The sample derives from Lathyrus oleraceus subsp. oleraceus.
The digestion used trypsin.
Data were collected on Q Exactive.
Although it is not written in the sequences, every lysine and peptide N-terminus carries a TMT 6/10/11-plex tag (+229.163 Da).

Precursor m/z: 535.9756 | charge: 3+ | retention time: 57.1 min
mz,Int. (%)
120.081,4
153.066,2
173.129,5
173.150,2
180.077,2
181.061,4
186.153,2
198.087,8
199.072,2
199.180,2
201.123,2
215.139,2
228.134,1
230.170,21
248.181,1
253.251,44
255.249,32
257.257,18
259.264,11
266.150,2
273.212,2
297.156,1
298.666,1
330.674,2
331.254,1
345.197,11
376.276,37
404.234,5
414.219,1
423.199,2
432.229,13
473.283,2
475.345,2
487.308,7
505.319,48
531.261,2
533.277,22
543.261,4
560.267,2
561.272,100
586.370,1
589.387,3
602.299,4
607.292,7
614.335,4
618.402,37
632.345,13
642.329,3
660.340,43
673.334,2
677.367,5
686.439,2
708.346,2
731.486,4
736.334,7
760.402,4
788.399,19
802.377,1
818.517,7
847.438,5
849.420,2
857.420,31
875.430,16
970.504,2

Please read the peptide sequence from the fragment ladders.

A precursor at m/z 535.9756 with charge 3+ means a neutral mass of 1604.905 Da.

y ladder, starting at 19.018 for water plus a proton, read from the C-terminus:
y1 376.276: +357.258 = K(+229.16)
y2 505.319: +129.043 = E
y3 618.402: +113.083 = L/I
y4 731.486: +113.084 = L/I
y5 818.517: +87.031 = S
Between the last y ion and the whole peptide (MH+): 787.40 = residues left unassigned

The b series is read from the N-terminus and starts from a proton (1.007):
b1 345.197: +344.190 = D with the terminal +229.16
b2 432.229: +87.032 = S
b3 561.272: +129.043 = E
b4 660.340: +99.068 = V
b5 788.399: +128.059 = Q
b6 875.430: +87.031 = S

The peptide that matches is DSEVQSLLEK, with a calculated mass of 1604.903 Da. Note that the steps do not separate L from I.

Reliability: confident
Peak labels:
173.13: internal SL-CO
201.12: internal SL
228.13: internal VQ
230.17: cleaved tag
345.20: b1
376.28: y1
404.23: a2
414.22: b2-H2O
432.23: b2
487.31: y2-H2O
505.32: y2
533.28: a3
543.26: b3-H2O
561.27: b3
618.40: y3
632.35: a4
642.33: b4-H2O
660.34: b4
731.49: y4
760.40: a5
788.40: b5
818.52: y5
847.44: a6
857.42: b6-H2O
875.43: b6
970.50: b7-H2O